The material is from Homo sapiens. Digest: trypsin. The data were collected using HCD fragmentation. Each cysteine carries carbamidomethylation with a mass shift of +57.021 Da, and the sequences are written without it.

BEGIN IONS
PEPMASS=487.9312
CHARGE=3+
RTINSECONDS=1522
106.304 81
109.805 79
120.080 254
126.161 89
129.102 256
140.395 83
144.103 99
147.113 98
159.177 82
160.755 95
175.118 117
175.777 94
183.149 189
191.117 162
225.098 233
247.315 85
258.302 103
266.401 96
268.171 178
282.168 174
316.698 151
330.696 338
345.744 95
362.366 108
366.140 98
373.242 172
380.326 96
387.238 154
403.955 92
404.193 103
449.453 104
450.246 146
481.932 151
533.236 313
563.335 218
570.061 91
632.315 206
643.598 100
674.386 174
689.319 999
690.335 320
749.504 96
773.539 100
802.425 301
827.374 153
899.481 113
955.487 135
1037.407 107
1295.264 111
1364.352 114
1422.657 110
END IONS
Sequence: SHKPLPLGVENDR - very high
Mods: none
Chemical formula: C63H104N20O20
Precursor error: -1.2 ppm
Share of listed intensity explained: 36%
Protein: Nitric oxide synthase 1 (NOS1, P29475)
Protein's organism: Homo sapiens
Precursor neutral mass: 1460.772 Da
Explained peaks:
mz,ion
175.118,y1
225.098,b2
282.168,b5²⁺
330.696,b6²⁺
387.238,b7²⁺
404.193,y3
450.246,b4
481.932,parent-H2O³⁺
533.236,y4
563.335,b5
689.319,y6